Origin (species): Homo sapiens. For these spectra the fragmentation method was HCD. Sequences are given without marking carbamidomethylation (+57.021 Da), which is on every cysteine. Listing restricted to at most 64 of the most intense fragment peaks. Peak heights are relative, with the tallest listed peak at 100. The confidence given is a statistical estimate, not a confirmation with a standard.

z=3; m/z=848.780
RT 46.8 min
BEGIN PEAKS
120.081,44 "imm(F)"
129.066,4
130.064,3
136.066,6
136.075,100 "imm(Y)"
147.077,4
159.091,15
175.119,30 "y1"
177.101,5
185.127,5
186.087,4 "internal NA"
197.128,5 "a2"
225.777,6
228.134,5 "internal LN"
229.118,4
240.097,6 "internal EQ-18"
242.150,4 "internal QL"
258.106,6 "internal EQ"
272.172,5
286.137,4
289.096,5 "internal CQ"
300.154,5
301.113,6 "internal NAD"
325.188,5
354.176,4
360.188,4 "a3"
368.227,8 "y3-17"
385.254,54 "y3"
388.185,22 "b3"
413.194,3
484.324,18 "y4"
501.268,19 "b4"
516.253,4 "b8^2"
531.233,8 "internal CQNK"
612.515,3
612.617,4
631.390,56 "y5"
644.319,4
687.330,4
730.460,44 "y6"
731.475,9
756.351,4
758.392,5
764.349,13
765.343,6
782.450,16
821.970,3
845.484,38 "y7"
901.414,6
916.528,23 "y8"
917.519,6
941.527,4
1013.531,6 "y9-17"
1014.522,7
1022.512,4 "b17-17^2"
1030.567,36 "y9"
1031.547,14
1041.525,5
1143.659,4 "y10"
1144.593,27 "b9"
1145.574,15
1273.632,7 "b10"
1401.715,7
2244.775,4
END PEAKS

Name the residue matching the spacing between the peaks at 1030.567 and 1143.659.
Measured gap 113.092 versus residue mass 113.084: a match to leucine or isoleucine (L/I).

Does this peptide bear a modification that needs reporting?
Yes. What should be reported: cyclisation to pyroglutamate on the N-terminus.

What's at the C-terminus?
Arginine, written R.

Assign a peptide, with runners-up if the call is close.
(pyro)-QLYLCQNKIEQLNADVFVPLR
Confidence: firm, 99%

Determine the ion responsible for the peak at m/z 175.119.
What appears at m/z 175.119 is y1, namely the last residue (R), charge 1+.

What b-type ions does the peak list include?
b3, b4, b8, b9 and b10.

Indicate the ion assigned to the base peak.
The ion at m/z 136.075 is imm(Y), corresponding to the immonium ion of tyrosine.

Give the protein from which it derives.
Leucine-rich repeat-containing protein 19 (LRRC19, Q9H756), residues 125 to 145.